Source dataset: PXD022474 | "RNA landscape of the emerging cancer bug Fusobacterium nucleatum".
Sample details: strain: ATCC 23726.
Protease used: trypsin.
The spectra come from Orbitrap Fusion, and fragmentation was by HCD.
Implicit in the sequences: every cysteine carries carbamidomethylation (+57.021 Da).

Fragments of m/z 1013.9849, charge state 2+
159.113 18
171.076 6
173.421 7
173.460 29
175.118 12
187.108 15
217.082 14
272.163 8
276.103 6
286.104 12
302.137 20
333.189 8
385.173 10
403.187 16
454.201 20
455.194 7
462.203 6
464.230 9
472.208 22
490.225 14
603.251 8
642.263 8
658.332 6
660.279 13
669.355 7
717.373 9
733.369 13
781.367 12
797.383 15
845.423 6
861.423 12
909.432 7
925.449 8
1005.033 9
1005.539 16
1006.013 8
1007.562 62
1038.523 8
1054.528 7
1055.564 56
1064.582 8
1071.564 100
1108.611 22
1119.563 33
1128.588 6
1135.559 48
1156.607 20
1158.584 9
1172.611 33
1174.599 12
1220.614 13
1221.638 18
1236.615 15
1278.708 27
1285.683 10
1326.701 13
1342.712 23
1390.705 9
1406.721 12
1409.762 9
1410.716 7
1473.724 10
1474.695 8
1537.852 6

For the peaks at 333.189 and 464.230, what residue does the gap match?
The residue mass of methionine (M) is 131.040, which matches the gap of 131.041.

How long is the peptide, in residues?
It has 19 residues.

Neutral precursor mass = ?
The value is 2025.955 Da, the product of (m/z − 1.00728) and 2.

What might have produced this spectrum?
SVDTSM[Oxidation]GLTPLQGLM[Oxidation]MGTR
Confidence: good, 90%
Not ruled out: none

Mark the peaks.
1055.56 y10-CH4SO
1119.56 y10
472.21 b5-H2O
302.14 b3
159.11 a2
403.19 b4
187.11 b2
1220.61 y11
175.12 y1
781.37 y7
385.17 b4-H2O
717.37 y7-CH4SO
464.23 y4
1390.71 y13
333.19 y3
909.43 y8

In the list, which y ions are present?
y1, y3, y4, y7, y8, y10, y11 and y13.

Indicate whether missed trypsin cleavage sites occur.
Missed sites: 0.

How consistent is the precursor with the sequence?
Calculation gives m/z 1013.9839, hence an error of +0.9 ppm.

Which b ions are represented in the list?
b2, b3 and b4.